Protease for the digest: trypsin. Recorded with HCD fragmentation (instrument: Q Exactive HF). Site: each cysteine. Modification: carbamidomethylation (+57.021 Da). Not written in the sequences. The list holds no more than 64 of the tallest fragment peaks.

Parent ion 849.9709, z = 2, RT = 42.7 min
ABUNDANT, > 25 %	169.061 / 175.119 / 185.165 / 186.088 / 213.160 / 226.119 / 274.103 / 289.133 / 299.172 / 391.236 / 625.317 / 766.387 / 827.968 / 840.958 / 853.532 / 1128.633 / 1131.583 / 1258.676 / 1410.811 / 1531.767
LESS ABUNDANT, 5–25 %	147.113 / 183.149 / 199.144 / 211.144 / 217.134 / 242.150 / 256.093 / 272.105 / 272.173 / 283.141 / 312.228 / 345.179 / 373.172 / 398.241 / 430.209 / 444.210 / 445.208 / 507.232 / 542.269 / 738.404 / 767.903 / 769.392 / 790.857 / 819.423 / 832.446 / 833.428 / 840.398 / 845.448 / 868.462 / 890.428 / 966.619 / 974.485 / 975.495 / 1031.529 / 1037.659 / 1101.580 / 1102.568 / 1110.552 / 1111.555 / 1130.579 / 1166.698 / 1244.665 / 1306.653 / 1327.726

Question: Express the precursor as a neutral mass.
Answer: 1697.927 Da. Working: subtract the proton mass 1.00728 from the m/z, then multiply by 2.

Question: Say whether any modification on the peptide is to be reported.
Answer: None to report.

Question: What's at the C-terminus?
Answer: Arginine (R)

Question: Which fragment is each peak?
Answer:
175.119 → y1
272.173 → y2
853.532 → y7
966.619 → y8
1037.659 → y9
1166.698 → y10
1410.811 → y12
289.133 → b2
974.485 → b8
272.105 → b2-NH3
840.958 → precursor-H2O(2+)
975.495 → b8 13C

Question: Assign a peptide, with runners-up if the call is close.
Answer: {"KCPFEAIQIINLPR": "almost certain, 99%"}

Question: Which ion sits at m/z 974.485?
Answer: m/z 974.485 corresponds to b8, i.e. the first 8 residues (KCPFEAIQ), charge 1+.

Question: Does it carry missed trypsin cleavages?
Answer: missed=1; after K1.

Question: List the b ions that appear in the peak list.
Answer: b2 and b8.

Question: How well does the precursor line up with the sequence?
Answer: Computed m/z 849.9716, giving -0.9 ppm error.